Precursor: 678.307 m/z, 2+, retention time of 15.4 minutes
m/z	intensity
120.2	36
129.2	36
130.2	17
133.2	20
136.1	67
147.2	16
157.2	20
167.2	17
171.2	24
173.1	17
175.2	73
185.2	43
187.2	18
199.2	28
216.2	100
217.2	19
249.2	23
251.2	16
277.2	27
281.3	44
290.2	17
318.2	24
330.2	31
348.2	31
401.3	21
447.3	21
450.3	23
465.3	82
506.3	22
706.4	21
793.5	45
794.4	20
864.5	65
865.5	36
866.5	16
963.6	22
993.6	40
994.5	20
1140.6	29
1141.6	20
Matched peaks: 216.2 b2, 175.2 y1, 864.5 y8, 793.5 y7, 993.6 y9, 120.2 imm(F), 865.5 y8 13C, 1140.6 y10, 199.2 b2-NH3, 506.3 y4, 401.3 y3-H2O, 706.4 y6, 1141.6 y10 13C, 794.4 y7 13C, 157.2 y1-H2O, 994.5 y9 13C, 290.2 y2
Matches:
1) TNFEASSLSEDR (firm, 99%)
Modifications: none | Chemical formula: C55H86N16O24 | Calculated mass: 1354.6001 Da | Matched intensity: 48% | Protein: Large proline-rich protein BAG6 (LOC408889, A0A7M7L5F7) | Protein positions: 1073-1084 | Taxon: Apis mellifera | Neutral mass: 1354.599 Da

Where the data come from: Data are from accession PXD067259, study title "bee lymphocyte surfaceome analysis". The sample was sourced from Apis mellifera. Recorded for this sample: material: hemocytes; extract: cell-surface tryptic shaving peptides. The enzyme used for digestion was trypsin. Instrument: Orbitrap Exploris 240 (fragmentation by HCD). Fragment m/z values are accurate only to about 0.5.